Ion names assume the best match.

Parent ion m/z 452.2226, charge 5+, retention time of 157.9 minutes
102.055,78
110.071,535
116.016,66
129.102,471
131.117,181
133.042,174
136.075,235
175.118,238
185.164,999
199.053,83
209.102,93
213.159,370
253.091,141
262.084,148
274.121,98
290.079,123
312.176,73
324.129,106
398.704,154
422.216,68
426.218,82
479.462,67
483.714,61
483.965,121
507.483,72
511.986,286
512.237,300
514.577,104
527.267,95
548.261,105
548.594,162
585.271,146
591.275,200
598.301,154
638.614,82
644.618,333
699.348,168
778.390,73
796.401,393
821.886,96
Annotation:
185.16 → a2
110.07 → imm. H
796.40 → y7
213.16 → b2
644.62 → y16+++
175.12 → y1
136.08 → imm. Y
591.28 → y15+++
133.04 → imm. C(cam)
699.35 → y6
548.59 → y14+++ 13C
398.70 → y7++
598.30 → y5
262.08 → int(C(cam)E-CO)
253.09 → int(DH)
290.08 → int(C(cam)E)
324.13 → int(DHA)
548.26 → y14+++
514.58 → y13+++
274.12 → int(LC(cam))
821.89 → y14++
527.27 → y4
209.10 → int(HA)
426.22 → y3
102.06 → imm. E
778.39 → y7-H2O
312.18 → y2
Call: LVLC(cam)ETYDHAMKPTATNHR, 0.99
Modifications: carbamidomethylation on C4 | Theoretical neutral mass: 2256.0780 Da | Precursor error: -0.6 ppm | Intensity explained: 73% | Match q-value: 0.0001 | Species: Brugia malayi | Neutral mass: 2256.077 Da

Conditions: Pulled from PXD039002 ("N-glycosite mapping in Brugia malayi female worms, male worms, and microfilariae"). Species sampled: Brugia malayi. Recorded for this sample: material: whole worms; time: adult male; treatment: PNGase F deglycosylation in 18O water; extract: total tryptic peptides (no enrichment). Proteolysis was carried out with trypsin. The spectra were recorded on Q Exactive.